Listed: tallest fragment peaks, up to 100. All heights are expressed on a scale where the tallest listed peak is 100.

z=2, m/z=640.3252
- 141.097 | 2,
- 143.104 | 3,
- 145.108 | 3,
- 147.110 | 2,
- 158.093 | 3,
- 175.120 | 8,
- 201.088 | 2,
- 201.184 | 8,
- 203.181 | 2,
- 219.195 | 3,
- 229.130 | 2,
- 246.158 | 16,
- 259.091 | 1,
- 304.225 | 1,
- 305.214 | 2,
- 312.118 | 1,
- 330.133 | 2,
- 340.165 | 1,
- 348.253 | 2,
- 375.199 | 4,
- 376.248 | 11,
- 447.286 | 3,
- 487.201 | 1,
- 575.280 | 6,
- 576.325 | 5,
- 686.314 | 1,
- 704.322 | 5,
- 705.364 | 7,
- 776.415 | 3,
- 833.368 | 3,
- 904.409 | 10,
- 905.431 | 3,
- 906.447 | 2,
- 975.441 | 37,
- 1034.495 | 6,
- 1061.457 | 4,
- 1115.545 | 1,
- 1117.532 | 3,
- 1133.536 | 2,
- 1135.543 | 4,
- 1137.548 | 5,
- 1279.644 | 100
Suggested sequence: (+304.21)-AAEEAEEAR (firm)
Modifications: an iTRAQ 8-plex tag on the N-terminus
Molecular formula: C45[13C]7H86N15[15N]O21
Calculated monoisotopic mass: 1278.6359 Da
Matched intensity: 68%
Bonds covered: 8 of 8
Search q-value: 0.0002
Protein's organism: Homo sapiens
Observed mass: 1278.636 Da
Stretches of unproven order: none
Interpreted peaks: [(158.093, "y_1-NH3"), (175.120, "y_1"), (229.130, "y_2-NH3"), (246.158, "y_2"), (305.214, "whole tag"), (348.253, "a_1"), (375.199, "y_3"), (376.248, "b_1"), (447.286, "b_2"), (575.280, "y_5"), (576.325, "b_3"), (686.314, "y_6-H2O"), (704.322, "y_6"), (705.364, "b_4"), (776.415, "b_5"), (833.368, "y_7"), (904.409, "y_8"), (1034.495, "b_7"), (1279.644, "prec")]

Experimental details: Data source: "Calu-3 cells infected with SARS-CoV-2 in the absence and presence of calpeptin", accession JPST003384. The sample is from Homo sapiens. Sample details: strain: Calu-3; material: cells. Proteins were cut into peptides with trypsin. These spectra were measured on TripleTOF 5600.